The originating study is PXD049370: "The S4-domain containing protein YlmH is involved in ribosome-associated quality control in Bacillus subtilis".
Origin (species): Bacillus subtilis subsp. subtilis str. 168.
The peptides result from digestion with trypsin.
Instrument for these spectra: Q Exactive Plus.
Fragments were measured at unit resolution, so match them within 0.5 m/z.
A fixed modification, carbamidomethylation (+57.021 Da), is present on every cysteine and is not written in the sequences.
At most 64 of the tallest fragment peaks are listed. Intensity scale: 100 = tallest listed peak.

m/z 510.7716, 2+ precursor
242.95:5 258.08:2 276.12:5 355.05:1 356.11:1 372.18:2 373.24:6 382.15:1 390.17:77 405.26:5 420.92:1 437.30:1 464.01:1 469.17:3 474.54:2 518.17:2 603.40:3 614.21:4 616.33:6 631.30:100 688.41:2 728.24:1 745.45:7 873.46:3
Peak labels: 276.12 y2 +QE | 390.17 y3 +N | 616.33 y5 +LL | 405.26 b3 +IYQ | 518.17 b4 +L | 631.30 b5 +L | 745.45 b6 +N | 873.46 b7 +Q | 258.08 y2-H2O | 373.24 y3-NH3 | 614.21 b5-NH3 | 603.40 a5
Leading candidate: IYQLLNQE
Confidence in the match: almost certain, 99%
Modifications: none
Molecular formula: C46H73N11O15
Calculated mass: 1019.5288 Da
Mass error: -0.1 ppm
Protein match: Putative penicillin-binding protein PbpX (pbpX, O31773)
Protein's organism: Bacillus subtilis
Neutral mass: 1019.529 Da